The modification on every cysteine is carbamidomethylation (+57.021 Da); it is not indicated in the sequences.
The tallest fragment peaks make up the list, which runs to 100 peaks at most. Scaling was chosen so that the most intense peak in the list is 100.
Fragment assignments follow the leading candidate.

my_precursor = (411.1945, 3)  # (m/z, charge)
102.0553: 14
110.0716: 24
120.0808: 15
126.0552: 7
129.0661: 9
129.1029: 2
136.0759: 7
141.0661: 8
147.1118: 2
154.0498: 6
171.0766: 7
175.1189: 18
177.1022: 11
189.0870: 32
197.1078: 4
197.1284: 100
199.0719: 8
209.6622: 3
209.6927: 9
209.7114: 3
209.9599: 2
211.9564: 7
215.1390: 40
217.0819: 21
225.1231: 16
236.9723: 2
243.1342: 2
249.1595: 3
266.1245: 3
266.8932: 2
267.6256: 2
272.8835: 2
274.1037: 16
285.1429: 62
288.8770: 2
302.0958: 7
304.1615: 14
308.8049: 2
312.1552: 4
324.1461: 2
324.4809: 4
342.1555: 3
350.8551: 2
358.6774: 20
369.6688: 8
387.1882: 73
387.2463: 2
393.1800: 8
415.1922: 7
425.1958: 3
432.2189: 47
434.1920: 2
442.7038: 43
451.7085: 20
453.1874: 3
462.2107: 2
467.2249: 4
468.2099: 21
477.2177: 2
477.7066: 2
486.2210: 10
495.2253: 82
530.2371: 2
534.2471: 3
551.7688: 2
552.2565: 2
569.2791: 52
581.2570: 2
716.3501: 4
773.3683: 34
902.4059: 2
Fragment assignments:
- y1 +R, 175.1189
- y2 +E, 304.1615
- y3 +Q, 432.2189
- y4 +H, 569.2791
- y4 2+, 285.1429
- y5 +F, 716.3501
- y5 2+, 358.6774
- y6 +G, 773.3683
- y6 2+, 387.1882
- y7 +E, 902.4059
- y7 2+, 451.7085
- y8 2+ +S, 495.2253
- y9 2+ +L, 551.7688
- b2 +EL, 243.1342
- y3-NH3, 415.1922
- y4-NH3, 552.2565
- y7-H2O 2+, 442.7038
- y8-H2O 2+, 486.2210
- b2-H2O, 225.1231
- b3-H2O, 312.1552
- a1, 102.0553
- a2, 215.1390
- int. SE-CO, 189.0870
- int. SE-H2O, 199.0719
- int. SE, 217.0819
- int. HQ, 266.1245
- int. SEG, 274.1037
- int. GFH, 342.1555
- imm H, 110.0716
- imm F, 120.0808
Candidate: ELSEGFHQER - secure, 99%
Mods: none | Calculated mass: 1230.5629 Da | Mass error: -1.0 ppm | Cleavages seen: 9 of 9 | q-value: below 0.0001

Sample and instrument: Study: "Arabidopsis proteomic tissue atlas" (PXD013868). Source species: Arabidopsis thaliana. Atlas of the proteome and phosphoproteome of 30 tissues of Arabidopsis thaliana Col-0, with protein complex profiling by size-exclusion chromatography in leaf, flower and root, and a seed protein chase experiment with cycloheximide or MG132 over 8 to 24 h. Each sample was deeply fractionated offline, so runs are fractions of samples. Recorded for this sample: strain: Columbia-0; genotype: wild type. Digest: trypsin. MS2 spectra: HCD, acquired on Q Exactive HF.